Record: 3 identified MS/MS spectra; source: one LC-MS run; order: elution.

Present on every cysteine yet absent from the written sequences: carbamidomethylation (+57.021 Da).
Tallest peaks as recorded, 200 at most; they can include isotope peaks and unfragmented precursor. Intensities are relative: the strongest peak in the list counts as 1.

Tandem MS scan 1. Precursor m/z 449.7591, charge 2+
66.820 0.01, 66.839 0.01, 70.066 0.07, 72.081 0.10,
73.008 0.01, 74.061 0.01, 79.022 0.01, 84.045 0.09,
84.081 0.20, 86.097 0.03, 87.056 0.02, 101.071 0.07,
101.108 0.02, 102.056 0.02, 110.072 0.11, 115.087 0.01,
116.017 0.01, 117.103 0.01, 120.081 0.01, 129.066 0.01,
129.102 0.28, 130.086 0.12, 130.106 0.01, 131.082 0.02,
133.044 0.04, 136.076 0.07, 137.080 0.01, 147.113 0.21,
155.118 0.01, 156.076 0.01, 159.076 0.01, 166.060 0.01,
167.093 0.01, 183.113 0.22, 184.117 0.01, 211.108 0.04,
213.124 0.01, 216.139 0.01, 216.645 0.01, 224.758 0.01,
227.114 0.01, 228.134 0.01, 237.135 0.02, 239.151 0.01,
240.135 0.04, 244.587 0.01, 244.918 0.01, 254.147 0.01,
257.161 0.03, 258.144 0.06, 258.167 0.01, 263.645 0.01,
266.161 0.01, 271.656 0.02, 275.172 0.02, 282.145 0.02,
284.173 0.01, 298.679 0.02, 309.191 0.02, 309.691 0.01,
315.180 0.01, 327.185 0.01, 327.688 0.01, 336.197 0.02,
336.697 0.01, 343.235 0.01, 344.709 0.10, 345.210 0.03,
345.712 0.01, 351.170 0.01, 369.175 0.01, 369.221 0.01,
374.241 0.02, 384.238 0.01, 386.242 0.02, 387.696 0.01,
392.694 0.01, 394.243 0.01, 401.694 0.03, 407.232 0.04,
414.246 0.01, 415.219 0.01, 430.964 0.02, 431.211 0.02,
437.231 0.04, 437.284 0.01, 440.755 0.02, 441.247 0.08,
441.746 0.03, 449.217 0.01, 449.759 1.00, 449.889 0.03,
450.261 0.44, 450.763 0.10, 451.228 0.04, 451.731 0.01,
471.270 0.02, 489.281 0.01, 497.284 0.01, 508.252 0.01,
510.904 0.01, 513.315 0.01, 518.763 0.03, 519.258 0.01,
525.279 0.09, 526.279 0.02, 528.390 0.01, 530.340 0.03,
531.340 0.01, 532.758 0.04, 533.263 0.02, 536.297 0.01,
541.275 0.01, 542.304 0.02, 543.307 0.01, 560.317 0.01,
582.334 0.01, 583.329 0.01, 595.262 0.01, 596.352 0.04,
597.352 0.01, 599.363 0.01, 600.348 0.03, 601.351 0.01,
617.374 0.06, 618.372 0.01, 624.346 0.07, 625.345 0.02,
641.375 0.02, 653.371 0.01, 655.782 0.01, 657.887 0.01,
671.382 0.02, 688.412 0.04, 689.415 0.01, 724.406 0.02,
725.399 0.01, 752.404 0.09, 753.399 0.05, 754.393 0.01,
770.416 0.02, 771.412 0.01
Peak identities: y1 at 147.113; y2 at 275.172; y3 at 374.241; y4 at 530.340; y5 at 617.374; y5++ at 309.191; y6 at 688.412; y6++ at 344.709; y7++ at 394.243; b2 at 211.108; b3 at 282.145; b4 at 369.175; b5 at 525.279; b6 at 624.346; b7 at 752.404; y1-H2O at 129.102; y1-NH3 at 130.086; y2-NH3 at 258.144; y4-NH3 at 513.315; y4-NH3++ at 257.161; y5-H2O at 599.363; y5-NH3 at 600.348; y6-NH3 at 671.382; y6-NH3++ at 336.197; b4-H2O at 351.170; b5-NH3 at 508.252; a1 at 84.045; a2 at 183.113; a3 at 254.147; a5 at 497.284; a6 at 596.352; a7 at 724.406; prec-H2O++ at 440.755; prec-NH3++ at 441.247; prec++ at 449.759; int. AS-CO at 131.082; int. AS at 159.076; int. VQ at 228.134; int. ASR at 315.180; int. RVQ at 384.238; int. VASR at 414.246; int. SRVQ at 471.270; imm(V) at 72.081; imm(K-NH3) at 84.081; imm(Q) at 101.071; imm(K) at 101.108; y1-H2O M+1 at 130.106; a2 M+1 at 184.117; y5++ M+1 at 309.691; y6-NH3++ M+1 at 336.697; y6++ M+1 at 345.210; y6++ M+2 at 345.712; prec-NH3++ M+1 at 441.746; prec++ M+1 at 450.261; prec++ M+2 at 450.763; b5 M+1 at 526.279; y4 M+1 at 531.340; a6 M+1 at 597.352; y5-NH3 M+1 at 601.351; y5 M+1 at 618.372; b6 M+1 at 625.345; y6 M+1 at 689.415
Best candidate: [Gln->pyro-Glu]-QVASRVQK [99%]
Molecular formula: C38H67N13O12
Precursor error: +0.5 ppm
Cleavages seen: 7 of 7
Protein's organism: Homo sapiens

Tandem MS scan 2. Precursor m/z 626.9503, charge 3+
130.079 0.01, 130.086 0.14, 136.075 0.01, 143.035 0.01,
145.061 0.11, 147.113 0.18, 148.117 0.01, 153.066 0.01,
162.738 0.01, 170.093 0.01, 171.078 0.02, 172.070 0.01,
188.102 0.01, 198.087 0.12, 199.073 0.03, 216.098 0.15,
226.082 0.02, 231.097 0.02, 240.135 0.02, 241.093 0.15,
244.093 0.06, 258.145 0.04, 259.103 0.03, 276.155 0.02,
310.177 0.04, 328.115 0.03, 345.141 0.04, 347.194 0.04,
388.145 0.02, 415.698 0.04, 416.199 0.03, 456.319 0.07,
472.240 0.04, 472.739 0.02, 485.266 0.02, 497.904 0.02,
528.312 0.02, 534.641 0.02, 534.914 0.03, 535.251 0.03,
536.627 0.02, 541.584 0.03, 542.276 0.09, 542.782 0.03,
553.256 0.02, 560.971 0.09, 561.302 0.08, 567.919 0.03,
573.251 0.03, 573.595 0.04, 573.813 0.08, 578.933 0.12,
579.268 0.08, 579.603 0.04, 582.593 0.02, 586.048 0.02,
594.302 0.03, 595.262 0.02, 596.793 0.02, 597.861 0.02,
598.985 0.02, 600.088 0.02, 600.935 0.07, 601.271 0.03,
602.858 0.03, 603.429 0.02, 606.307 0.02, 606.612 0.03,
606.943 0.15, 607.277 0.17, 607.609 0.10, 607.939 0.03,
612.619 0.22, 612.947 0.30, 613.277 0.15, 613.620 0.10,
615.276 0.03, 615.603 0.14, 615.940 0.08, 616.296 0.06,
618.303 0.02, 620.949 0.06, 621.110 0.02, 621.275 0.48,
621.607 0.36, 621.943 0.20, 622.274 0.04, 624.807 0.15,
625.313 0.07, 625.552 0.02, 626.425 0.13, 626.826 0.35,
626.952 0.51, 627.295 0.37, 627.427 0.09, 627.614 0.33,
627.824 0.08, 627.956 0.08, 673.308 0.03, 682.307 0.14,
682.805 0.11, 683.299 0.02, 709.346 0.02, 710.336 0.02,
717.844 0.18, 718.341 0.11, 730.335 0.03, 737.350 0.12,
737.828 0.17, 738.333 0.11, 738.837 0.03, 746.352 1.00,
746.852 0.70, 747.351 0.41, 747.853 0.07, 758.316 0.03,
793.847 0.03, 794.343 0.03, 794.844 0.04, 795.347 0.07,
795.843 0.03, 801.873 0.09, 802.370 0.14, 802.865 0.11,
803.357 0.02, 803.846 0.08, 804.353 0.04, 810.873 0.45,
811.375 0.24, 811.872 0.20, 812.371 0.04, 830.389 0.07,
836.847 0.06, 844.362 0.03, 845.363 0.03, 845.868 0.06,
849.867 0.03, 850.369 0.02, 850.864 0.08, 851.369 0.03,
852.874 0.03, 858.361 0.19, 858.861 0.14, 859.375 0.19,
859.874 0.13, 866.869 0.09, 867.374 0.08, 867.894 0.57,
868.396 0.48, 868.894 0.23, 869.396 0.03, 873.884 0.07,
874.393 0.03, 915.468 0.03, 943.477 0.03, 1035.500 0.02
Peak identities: y1 at 147.113; y2 at 276.155; y3 at 347.194; y10 at 1035.500; y12++ at 624.807; y14++ at 717.844; y15++ at 746.352; y15+++ at 497.904; y16++ at 810.873; y17++ at 867.894; y17+++ at 578.933; b1 at 145.061; b2 at 259.103; b3 at 388.145; b8 at 844.362; b17++ at 866.869; y1-NH3 at 130.086; y2-H2O at 258.145; y12-NH3++ at 616.296; y15-H2O++ at 737.350; y16-H2O++ at 801.873; y16-NH3++ at 802.370; y17-NH3++ at 859.375; b2-H2O at 241.093; b15-NH3++ at 758.316; b17-NH3++ at 858.361; prec-H2O+++ at 620.949; prec-NH3+++ at 621.275; prec+++ at 626.952; int. NE-CO at 216.098; int. NE-H2O at 226.082; int. NE at 244.093; y1 M+1 at 148.117; y17+++ M+1 at 579.268; y17+++ M+2 at 579.603; prec-NH3+++ M+1 at 621.607; prec-NH3+++ M+2 at 621.943; prec-NH3+++ M+3 at 622.274; y12++ M+1 at 625.313; y14++ M+1 at 718.341; y15++ M+1 at 746.852; y15++ M+2 at 747.351; y15++ M+3 at 747.853; y16-NH3++ M+1 at 802.865; y16++ M+1 at 811.375; y16++ M+2 at 811.872; y16++ M+3 at 812.371; b17-NH3++ M+1 at 858.861; y17-NH3++ M+1 at 859.874; b17++ M+1 at 867.374; y17++ M+1 at 868.396; y17++ M+2 at 868.894; y17++ M+3 at 869.396
Best candidate: [Carbamyl]-TNEGGEGRAGGSRMEAEK [99%]
Molecular formula: C71H119N27O31S
Precursor error: +0.2 ppm
Cleavages seen: 9 of 17
Protein's organism: Homo sapiens

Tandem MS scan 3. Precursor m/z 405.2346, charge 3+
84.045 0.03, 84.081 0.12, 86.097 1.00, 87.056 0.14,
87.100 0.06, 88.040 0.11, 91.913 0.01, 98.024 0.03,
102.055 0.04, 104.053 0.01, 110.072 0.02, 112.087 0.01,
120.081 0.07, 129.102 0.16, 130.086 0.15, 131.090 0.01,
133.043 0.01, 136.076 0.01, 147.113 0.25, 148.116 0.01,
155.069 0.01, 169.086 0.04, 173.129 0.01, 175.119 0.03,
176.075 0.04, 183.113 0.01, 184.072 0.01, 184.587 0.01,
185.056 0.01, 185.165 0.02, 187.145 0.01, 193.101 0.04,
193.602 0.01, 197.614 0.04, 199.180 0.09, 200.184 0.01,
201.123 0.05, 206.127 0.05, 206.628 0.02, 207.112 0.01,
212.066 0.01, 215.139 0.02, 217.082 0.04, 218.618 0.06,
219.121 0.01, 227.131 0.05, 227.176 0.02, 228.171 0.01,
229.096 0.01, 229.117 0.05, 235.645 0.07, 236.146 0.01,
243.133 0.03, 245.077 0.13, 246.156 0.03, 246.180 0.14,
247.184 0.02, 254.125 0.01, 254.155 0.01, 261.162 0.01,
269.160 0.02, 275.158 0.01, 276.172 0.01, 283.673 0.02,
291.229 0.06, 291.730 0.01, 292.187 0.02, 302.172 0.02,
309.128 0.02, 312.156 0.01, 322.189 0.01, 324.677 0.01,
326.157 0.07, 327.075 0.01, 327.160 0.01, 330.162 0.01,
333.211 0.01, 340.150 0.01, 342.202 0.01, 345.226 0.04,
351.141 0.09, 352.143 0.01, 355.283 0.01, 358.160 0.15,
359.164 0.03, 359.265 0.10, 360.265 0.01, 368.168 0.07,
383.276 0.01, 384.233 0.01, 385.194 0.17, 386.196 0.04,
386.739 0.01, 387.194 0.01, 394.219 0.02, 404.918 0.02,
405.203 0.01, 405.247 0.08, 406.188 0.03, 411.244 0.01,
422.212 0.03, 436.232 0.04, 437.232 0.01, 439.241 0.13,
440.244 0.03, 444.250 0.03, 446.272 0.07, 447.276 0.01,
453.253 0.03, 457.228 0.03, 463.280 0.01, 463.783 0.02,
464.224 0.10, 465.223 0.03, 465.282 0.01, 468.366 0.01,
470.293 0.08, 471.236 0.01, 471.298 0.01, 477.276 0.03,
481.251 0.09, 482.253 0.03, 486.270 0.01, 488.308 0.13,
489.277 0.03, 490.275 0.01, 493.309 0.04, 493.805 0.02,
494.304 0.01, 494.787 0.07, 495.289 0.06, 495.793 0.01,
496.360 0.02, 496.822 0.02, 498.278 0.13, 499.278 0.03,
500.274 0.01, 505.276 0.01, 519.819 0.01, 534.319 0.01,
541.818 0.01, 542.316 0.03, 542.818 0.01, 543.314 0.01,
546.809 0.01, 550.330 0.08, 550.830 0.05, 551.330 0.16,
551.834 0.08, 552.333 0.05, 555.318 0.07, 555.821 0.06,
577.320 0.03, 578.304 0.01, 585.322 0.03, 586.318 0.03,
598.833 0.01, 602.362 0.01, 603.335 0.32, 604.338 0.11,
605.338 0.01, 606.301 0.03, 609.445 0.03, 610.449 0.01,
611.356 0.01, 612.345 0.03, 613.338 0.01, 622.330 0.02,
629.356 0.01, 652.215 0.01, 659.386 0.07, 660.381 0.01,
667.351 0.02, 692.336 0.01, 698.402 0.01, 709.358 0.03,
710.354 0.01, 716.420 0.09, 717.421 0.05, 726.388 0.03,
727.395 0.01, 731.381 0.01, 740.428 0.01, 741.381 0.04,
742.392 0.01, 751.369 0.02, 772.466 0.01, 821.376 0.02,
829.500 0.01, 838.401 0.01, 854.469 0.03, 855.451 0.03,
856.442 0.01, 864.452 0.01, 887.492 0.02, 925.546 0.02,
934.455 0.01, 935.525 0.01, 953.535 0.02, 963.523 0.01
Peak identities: y1 at 147.113; y2 at 246.180; y3 at 359.265; y4 at 488.308; y5 at 603.335; y5++ at 302.172; y6 at 716.420; y7 at 829.500; y8++ at 493.309; y9++ at 550.330; b2 at 229.096; b3 at 385.194; b3++ at 193.101; b4 at 498.278; b5 at 611.356; b6 at 726.388; y1-H2O at 129.102; y1-NH3 at 130.086; y2-H2O at 228.171; y4-H2O at 470.293; y5-H2O at 585.322; y6-H2O at 698.402; y9-NH3++ at 541.818; b2-NH3 at 212.066; b3-NH3 at 368.168; b3-NH3++ at 184.587; b4-NH3 at 481.251; b6-NH3 at 709.358; b7-NH3 at 838.401; a1 at 87.056; int. IL-CO at 199.180; int. LD-CO at 201.123; int. EL-CO at 215.139; int. DE-CO at 217.082; int. IL at 227.176; int. LD at 229.117; int. EL at 243.133; int. DE at 245.077; int. LDE-H2O at 340.150; int. ILD at 342.202; int. LDE at 358.160; int. RIL at 383.276; int. NRI at 384.233; int. DELV at 457.228; imm(E-H2O) at 84.045; imm(K-NH3) at 84.081; imm(L/I) at 86.097; imm(D) at 88.040; imm(E) at 102.055; imm(R-NH3) at 112.087; imm(L/I) M+1 at 87.100; y1-NH3 M+1 at 131.090; y1 M+1 at 148.116; b3++ M+1 at 193.602; int. IL-CO M+1 at 200.184; y2 M+1 at 247.184; int. LDE M+1 at 359.164; y3 M+1 at 360.265; b3 M+1 at 386.196; y4-H2O M+1 at 471.298; b4-NH3 M+1 at 482.253; y8++ M+1 at 493.805; y8++ M+2 at 494.304; b4 M+1 at 499.278; y9++ M+1 at 550.830; y5 M+1 at 604.338; y5 M+2 at 605.338; y6 M+1 at 717.421; b6 M+1 at 727.395
Best candidate: NNRILDELVK [99%]
Molecular formula: C52H92N16O17
Precursor error: -0.5 ppm
Cleavages seen: 9 of 9
Protein's organism: Homo sapiens

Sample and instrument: Taxonomy: Homo sapiens. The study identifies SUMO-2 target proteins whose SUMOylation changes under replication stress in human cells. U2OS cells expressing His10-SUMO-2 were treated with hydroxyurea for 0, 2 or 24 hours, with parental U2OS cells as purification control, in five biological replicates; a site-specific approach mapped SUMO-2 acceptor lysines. The sample: strain: U2OS; treatment: untreated; time: 0 h; extract: His10-SUMO-2 conjugate purification (denaturing). The proteins were cleaved with trypsin. Fragmentation | HCD.